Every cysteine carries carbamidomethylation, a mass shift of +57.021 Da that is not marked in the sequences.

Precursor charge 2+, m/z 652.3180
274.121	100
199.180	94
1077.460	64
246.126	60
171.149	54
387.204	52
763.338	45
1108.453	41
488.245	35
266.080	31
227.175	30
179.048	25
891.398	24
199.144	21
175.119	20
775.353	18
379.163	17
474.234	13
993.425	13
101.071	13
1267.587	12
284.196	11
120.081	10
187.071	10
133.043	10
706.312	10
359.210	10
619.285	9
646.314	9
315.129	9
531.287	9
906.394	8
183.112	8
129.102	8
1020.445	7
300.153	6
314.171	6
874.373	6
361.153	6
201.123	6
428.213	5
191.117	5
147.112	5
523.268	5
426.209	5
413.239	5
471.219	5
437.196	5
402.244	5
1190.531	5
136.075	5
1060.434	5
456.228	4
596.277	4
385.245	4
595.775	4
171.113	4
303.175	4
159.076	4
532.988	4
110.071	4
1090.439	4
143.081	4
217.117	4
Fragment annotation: Q immonium = 101.071, y1 = 175.119, a2 = 199.180, b2 = 227.175, b3 = 284.196, int. IGE = 300.153, int. GEQ = 315.129, a4 = 385.245, b4 = 413.239, int. IGEQ = 428.213, y8-H2O++ = 437.196, y4-NH3 = 471.219, y4 = 488.245, y11++ = 595.775, y11++ 13C = 596.277, y5 = 619.285, y6 = 706.312, y7 = 763.338, y8-NH3 = 874.373, y8 = 891.398, y9 = 1020.445, y10-NH3 = 1060.434, y10 = 1077.460
Best candidate: IIGEQGSMPSER, near certain
Elemental formula: C53H90N16O20S; Error: -1.8 ppm; Matched intensity: 40%; Bonds covered: 9 of 11; Protein: Centromere protein F (CENPF, P49454); Position in protein: 800-811; Organism: Homo sapiens; Precursor neutral mass: 1302.621 Da; Residues whose order the peaks leave open: P9-E11

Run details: Organism of origin: Homo sapiens. Note that fragmentation was by HCD.